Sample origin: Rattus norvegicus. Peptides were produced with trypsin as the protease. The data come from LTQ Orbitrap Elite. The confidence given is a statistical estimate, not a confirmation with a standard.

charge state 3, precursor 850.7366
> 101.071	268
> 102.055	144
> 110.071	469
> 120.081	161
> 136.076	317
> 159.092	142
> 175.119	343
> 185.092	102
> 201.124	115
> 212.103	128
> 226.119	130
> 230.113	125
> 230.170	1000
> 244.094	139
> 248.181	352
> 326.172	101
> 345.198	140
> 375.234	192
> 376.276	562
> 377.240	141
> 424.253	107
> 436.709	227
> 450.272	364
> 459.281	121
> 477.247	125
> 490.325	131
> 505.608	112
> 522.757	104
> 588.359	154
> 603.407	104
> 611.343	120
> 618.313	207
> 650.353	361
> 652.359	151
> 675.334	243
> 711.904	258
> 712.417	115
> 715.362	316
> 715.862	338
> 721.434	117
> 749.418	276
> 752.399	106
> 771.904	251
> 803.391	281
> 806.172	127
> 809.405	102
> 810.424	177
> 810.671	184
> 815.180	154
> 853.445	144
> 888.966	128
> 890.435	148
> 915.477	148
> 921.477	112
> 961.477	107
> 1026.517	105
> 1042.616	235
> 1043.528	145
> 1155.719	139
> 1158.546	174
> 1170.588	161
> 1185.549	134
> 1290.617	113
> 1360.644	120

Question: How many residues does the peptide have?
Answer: Residue count: 20.

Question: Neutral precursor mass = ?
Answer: The m/z less the proton mass (1.00728), all multiplied by 3, is 2549.188 Da.

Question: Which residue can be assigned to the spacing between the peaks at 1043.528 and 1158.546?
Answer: The separation is 115.018, consistent with aspartate (D) at residue mass 115.027.

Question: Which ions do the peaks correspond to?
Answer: y(1) +R = 175.119, y(3) +LS = 375.234, y(5)++ +FE = 326.172, y(6) +T = 752.399, y(8) +QY = 1043.528, y(9) +D = 1158.546, y(11) +AM = 1360.644, b(1) +[TMT6plex]-D = 345.198, b(3) +LC[Carbamidomethyl] = 618.313, b(4) +G = 675.334, b(5) +Q = 803.391, b(6) +S = 890.435, b(7) +A = 961.477, immonium Q = 101.071, immonium E = 102.055, immonium F = 120.081, immonium Y = 136.076, tag ion = 230.170

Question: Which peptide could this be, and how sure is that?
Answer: [TMT6plex]-DLC[Carbamidomethyl]GQSATQAMDQYTFELSR (0.99)

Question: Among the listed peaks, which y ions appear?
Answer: y1, y3, y5, y6, y8, y9 and y11.

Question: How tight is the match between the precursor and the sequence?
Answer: Calculated m/z: 850.7316; error: +5.9 ppm.

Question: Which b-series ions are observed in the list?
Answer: b1, b3, b4, b5, b6 and b7.

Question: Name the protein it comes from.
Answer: Vitamin D-binding protein (Gc, P04276), residues 333 to 352.